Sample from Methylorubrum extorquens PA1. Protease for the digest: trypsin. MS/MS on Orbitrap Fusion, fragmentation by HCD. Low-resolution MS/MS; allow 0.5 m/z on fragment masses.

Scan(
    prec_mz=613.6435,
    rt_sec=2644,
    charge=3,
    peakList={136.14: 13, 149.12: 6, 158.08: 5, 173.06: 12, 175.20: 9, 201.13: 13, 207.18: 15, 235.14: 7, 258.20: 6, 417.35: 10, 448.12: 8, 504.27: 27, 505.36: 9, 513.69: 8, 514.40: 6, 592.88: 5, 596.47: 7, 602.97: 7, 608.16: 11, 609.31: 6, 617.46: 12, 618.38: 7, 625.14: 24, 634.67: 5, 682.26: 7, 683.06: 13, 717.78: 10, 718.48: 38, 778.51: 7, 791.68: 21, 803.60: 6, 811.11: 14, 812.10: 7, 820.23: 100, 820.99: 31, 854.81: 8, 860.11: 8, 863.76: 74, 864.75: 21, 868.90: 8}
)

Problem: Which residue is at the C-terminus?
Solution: It is arginine (R).

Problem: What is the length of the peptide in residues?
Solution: 17 amino acid residues.

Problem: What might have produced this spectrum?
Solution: LSGFADRYPSQLSGGQR (confident, 99%)

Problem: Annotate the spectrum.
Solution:
mz,ion
136.14,immonium Y
158.08,y1-NH3
173.06,a2
175.20,y1
201.13,b2
258.20,b3
417.35,y4
504.27,y5
505.36,y5 isotope
602.97,b11-H2O^2+
617.46,y6
625.14,y11^2+
682.26,y12^2+
717.78,y13^2+
791.68,y14^2+
811.11,y15-H2O^2+
820.23,y15^2+
863.76,y16^2+

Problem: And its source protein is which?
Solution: ABC transporter, ATPase putative sulfate/thiosulfate transporter (cysA, A0A1P8QKU1), residues 130 to 146 (not unique: other genes encoding it, 1).

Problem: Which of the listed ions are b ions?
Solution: b2 and b3.

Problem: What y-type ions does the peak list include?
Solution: y1, y4, y5, y6, y11, y12, y13, y14, y15 and y16.

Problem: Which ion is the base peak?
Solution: m/z 820.23 = y15^2+; the last 15 residues (GFADRYPSQLSGGQR), charge 2+.